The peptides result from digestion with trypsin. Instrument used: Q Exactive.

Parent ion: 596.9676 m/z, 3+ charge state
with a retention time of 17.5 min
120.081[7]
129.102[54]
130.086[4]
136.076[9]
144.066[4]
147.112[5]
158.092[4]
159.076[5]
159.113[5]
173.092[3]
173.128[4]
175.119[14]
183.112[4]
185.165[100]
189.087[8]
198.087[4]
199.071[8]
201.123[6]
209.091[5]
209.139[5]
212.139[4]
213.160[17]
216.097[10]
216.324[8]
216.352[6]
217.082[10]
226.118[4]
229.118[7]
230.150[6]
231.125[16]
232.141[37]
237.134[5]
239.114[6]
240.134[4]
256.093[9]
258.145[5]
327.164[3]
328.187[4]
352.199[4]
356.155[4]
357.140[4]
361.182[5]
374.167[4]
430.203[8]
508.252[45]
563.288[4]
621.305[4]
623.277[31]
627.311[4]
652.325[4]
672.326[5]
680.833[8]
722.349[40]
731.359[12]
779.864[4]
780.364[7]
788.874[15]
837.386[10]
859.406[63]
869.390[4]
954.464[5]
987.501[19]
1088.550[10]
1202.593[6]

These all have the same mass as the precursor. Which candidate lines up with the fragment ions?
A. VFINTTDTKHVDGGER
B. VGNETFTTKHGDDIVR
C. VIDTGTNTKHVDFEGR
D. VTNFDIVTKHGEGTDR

Candidate C. Ion types: b and y; matched: 2 for A, 1 for B, 17 for C and 2 for D.

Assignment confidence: 0.99
Peak assignments:
m/z 120.081: Imm-F
m/z 158.092: y1-17
m/z 159.076: internal-TG
m/z 175.119: y1
m/z 185.165: a2
m/z 189.087: internal-DT-28
m/z 198.087: internal-TN-18
m/z 199.071: internal-DT-18
m/z 201.123: internal-ID-28
m/z 209.139: internal-HV-28
m/z 212.139: internal-TK-18
m/z 213.160: b2
m/z 216.097: internal-TN
m/z 217.082: internal-DT
m/z 229.118: internal-ID
m/z 230.150: internal-TK
m/z 232.141: y2
m/z 237.134: internal-HV
m/z 328.187: b3
m/z 361.182: y3
m/z 374.167: internal-TGTN
m/z 430.203: y7^2
m/z 508.252: y4
m/z 623.277: y5
m/z 652.325: y11^2
m/z 672.326: y12-17^2
m/z 680.833: y12^2
m/z 722.349: y6
m/z 731.359: y13^2
m/z 779.864: y14-18^2
m/z 780.364: y14-17^2
m/z 788.874: y14^2
m/z 859.406: y7
m/z 987.501: y8
m/z 1088.550: y9
m/z 1202.593: y10